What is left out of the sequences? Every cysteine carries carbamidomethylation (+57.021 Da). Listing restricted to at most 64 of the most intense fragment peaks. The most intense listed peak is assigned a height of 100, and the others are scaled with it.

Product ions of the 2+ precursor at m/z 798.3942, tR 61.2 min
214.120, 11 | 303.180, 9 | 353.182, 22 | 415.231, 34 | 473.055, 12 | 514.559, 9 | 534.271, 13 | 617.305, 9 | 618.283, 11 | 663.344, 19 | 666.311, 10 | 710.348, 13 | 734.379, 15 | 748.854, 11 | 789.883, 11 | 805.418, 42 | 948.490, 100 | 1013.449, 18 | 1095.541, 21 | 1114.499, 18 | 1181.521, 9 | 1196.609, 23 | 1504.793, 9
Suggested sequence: VNGETFPIDAHPNGK (prob. 90%)
Mods: none; Elemental formula: C70H106N20O23; Precursor mass error: -0.1 ppm; Intensity explained: 50%; Backbone bonds with an ion: 6 of 14; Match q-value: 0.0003; From protein: Aldehyde dehydrogenase (aldH1, O66573); Residues: 117-131; Taxon: Aquifex aeolicus
Peak labels:
| m/z | ion |
|---|---|
| 214.120 | b2 |
| 415.231 | y4 |
| 534.271 | int(PIDAH) |
| 748.854 | y14++ |
| 789.883 | parent-NH3++ |
| 948.490 | y9 |
| 1095.541 | y10 |
| 1196.609 | y11 |

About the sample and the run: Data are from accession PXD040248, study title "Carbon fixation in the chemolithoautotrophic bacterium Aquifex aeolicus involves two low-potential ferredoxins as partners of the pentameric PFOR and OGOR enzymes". Sampled organism(s): Aquifex aeolicus. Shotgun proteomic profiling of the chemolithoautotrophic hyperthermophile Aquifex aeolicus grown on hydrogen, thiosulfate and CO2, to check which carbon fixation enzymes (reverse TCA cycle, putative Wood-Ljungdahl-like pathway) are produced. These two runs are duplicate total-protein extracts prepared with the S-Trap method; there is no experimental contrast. The sample: strain: VF5; material: cells; medium: SME mineral medium with H2/CO2 and thiosulfate; time: late exponential phase; extract: soluble fraction. Enzyme used for proteolysis: trypsin. Which instrument and fragmentation? Q Exactive and HCD.